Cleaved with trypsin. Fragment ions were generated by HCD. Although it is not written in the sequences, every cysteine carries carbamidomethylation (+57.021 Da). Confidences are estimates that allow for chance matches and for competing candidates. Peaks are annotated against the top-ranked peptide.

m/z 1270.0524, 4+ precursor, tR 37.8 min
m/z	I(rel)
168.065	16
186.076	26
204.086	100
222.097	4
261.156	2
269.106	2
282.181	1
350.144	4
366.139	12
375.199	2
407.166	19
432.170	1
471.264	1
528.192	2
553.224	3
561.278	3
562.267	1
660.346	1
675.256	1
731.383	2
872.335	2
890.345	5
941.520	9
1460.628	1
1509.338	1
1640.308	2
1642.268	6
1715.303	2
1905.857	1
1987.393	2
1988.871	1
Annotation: 261.16: y3, 375.20: y4, 561.28: y5, 660.35: y6, 731.38: y7, 941.52: y9, 471.26: y9²⁺, 269.11: b2, 432.17: b3, 675.26: b5, 890.35: b7, 872.34: b7-H2O, 168.07: oxonium HexNAc-2H2O, 186.08: oxonium HexNAc-H2O, 204.09: oxonium HexNAc, 366.14: oxonium HexHexNAc, 528.19: oxonium Hex2HexNAc, 1642.27: Y1²⁺, 1715.30: Y1+Fuc²⁺, 1905.86: Y4²⁺, 282.18: internal PIA
Top hit: MHYDQSQPPYYNVTAMNVPIAVWNGGK with an N-glycan of about 1997 Da, composition not settled
Confidence: very likely, 90%